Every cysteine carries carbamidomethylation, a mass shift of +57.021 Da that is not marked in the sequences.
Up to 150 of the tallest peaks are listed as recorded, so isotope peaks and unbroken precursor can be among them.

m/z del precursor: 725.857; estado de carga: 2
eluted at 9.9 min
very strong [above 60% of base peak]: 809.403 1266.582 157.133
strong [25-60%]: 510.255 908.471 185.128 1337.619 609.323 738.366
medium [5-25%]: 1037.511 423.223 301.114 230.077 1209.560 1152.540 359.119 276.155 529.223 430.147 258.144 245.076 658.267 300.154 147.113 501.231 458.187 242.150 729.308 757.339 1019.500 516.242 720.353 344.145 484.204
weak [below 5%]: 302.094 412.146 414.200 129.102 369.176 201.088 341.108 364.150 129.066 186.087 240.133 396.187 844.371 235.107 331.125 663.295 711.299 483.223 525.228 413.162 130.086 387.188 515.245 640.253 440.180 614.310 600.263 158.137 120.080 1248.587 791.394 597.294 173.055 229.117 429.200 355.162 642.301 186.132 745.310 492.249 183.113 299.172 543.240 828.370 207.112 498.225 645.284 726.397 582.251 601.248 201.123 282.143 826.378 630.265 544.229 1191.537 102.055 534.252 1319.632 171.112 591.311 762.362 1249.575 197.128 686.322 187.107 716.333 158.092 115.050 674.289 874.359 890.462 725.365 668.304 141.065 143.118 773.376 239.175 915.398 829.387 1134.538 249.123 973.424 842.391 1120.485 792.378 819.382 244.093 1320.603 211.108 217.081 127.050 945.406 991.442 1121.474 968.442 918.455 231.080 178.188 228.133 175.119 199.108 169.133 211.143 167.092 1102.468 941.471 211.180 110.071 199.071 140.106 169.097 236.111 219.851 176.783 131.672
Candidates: {"IAGGDEVAEVSFEK": "almost certain, 99%"}
Formula: C63H99N15O24
Order taken from the database: none
Annotated peaks: 147.113 -> y1+; 276.155 -> y2+; 423.223 -> y3+; 510.255 -> y4+; 609.323 -> y5+; 738.366 -> y6+; 809.403 -> y7+; 908.471 -> y8+; 1037.511 -> y9+; 1152.540 -> y10+; 1209.560 -> y11+; 1266.582 -> y12+; 1337.619 -> y13+; 185.128 -> b2+; 242.150 -> b3+; 299.172 -> b4+; 414.200 -> b5+; 543.240 -> b6+; 842.391 -> b9+; 129.102 -> y1-H2O+; 130.086 -> y1-NH3+; 258.144 -> y2-H2O+; 492.249 -> y4-H2O+; 591.311 -> y5-H2O+; 720.353 -> y6-H2O+; 791.394 -> y7-H2O+; 792.378 -> y7-NH3+; 890.462 -> y8-H2O+; 1019.500 -> y9-H2O+; 1134.538 -> y10-H2O+; 1320.603 -> y13-NH3+; 396.187 -> b5-H2O+; 525.228 -> b6-H2O+; 157.133 -> a2+; 515.245 -> a6+; 115.050 -> GG internal; 129.066 -> AG internal; 143.118 -> VA-CO internal; 169.097 -> VS-H2O internal; 171.112 -> VA internal; 173.055 -> GD internal; 186.087 -> AGG internal; 187.107 -> VS internal; 201.088 -> AE internal; 201.123 -> EV-CO internal; 207.112 -> SF-CO internal; 211.108 -> EV-H2O internal; 217.081 -> DE-CO internal; 229.117 -> EV internal; 230.077 -> GGD internal; 235.107 -> SF internal; 245.076 -> DE internal; 282.143 -> EVA-H2O internal; 300.154 -> EVA internal; 301.114 -> AGGD internal; 344.145 -> DEV internal; 359.119 -> GGDE internal; 364.150 -> SFE internal; 387.188 -> AEVS internal; 429.200 -> EVAE internal; 102.055 -> imm(E); 120.080 -> imm(F); 158.137 -> a2+ isotope; 186.132 -> b2+ isotope; 231.080 -> GGD internal isotope; 236.111 -> SF internal isotope

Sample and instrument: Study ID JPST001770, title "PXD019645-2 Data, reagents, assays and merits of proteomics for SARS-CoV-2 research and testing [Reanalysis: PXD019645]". The protein sample was treated with trypsin for digestion. Instrument: Orbitrap Fusion Lumos.